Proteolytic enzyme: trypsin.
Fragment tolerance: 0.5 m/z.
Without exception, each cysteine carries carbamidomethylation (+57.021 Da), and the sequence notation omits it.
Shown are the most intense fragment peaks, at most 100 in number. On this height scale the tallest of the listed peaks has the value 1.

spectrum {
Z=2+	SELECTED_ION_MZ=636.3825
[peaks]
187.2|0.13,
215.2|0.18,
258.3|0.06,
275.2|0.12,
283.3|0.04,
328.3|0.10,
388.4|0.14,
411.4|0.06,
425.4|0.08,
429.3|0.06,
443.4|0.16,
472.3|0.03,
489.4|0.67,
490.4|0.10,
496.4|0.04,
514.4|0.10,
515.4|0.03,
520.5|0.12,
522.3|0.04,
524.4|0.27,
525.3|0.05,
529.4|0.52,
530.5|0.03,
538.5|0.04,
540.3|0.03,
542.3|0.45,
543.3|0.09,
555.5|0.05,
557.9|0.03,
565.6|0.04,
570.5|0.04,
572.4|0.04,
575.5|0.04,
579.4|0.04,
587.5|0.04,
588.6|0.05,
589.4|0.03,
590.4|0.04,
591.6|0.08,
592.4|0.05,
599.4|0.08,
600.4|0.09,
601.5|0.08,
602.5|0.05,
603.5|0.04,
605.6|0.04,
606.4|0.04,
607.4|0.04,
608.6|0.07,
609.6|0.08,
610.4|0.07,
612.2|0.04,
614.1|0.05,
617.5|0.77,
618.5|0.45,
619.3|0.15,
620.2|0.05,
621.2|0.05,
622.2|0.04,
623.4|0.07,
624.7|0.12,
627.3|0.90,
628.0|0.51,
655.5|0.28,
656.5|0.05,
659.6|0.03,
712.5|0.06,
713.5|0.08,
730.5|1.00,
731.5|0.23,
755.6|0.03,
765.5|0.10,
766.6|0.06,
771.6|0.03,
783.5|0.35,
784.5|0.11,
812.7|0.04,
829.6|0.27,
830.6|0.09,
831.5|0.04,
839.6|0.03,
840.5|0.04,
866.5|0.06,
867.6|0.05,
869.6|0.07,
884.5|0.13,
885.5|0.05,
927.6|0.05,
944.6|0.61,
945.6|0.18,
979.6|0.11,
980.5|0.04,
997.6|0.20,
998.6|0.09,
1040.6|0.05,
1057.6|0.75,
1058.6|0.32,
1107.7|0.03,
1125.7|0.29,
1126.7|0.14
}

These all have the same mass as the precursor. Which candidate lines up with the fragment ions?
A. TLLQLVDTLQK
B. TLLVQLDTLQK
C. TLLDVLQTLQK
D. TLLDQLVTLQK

TLLDVLQTLQK (C).

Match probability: 99%
Fragment assignments: 275.2 -> y(2)+; 388.4 -> y(3)+; 489.4 -> y(4)+; 617.5 -> y(5)+; 730.5 -> y(6)+; 829.6 -> y(7)+; 944.6 -> y(8)+; 1057.6 -> y(9)+; 529.4 -> y(9)++; 215.2 -> b(2)+; 328.3 -> b(3)+; 443.4 -> b(4)+; 542.3 -> b(5)+; 655.5 -> b(6)+; 783.5 -> b(7)+; 884.5 -> b(8)+; 997.6 -> b(9)+; 1125.7 -> b(10)+; 258.3 -> y(2)-NH3+; 599.4 -> y(5)-H2O+; 600.4 -> y(5)-NH3+; 712.5 -> y(6)-H2O+; 713.5 -> y(6)-NH3+; 927.6 -> y(8)-NH3+; 1040.6 -> y(9)-NH3+; 520.5 -> y(9)-H2O++; 425.4 -> b(4)-H2O+; 524.4 -> b(5)-H2O+; 765.5 -> b(7)-H2O+; 866.5 -> b(8)-H2O+; 979.6 -> b(9)-H2O+; 1107.7 -> b(10)-H2O+; 187.2 -> a(2)+; 514.4 -> a(5)+; 755.6 -> a(7)+; 627.3 -> parent-H2O++; 490.4 -> y(4)+ isotope; 525.3 -> b(5)-H2O+ isotope; 543.3 -> b(5)+ isotope; 656.5 -> b(6)+ isotope; 731.5 -> y(6)+ isotope; 784.5 -> b(7)+ isotope; 830.6 -> y(7)+ isotope; 885.5 -> b(8)+ isotope; 945.6 -> y(8)+ isotope; 998.6 -> b(9)+ isotope; 1058.6 -> y(9)+ isotope; 1126.7 -> b(10)+ isotope